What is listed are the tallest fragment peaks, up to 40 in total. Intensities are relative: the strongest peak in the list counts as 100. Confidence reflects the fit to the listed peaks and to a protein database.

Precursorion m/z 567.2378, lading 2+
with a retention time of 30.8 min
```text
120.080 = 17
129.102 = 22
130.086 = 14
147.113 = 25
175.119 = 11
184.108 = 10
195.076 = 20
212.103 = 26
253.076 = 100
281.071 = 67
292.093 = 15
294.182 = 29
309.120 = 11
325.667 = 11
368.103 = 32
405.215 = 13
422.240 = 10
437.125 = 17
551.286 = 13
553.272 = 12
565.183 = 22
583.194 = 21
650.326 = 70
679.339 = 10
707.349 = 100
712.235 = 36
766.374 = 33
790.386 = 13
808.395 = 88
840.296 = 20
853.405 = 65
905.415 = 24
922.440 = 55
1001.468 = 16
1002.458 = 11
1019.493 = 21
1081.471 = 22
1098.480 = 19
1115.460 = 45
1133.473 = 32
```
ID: C[Pyro-carbamidomethyl]HSSQEQFK
ID confidence: medium
Neutral mass: 1132.461 Da
Identified fragments:
253.076: a2
281.071: b2
853.405: y7
712.235: b6
766.374: y6
1133.473: p
368.103: b3
294.182: y2
147.113: y1
129.102: y1-H2O
565.183: b5-H2O
583.194: b5
840.296: b7
437.125: b4-H2O
120.080: imm. F
130.086: y1-NH3
551.286: y4
405.215: y3-NH3
679.339: y5
422.240: y3

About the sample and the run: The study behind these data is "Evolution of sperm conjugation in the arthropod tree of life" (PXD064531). Sample details: organism: Cuerna striata; material: spermatostyles (pooled from several males); extract: SDS-PAGE gel slice, in-gel tryptic digest; fraction: gel slice 3. Enzymatic digestion was performed using trypsin. MS used: Orbitrap Fusion Lumos.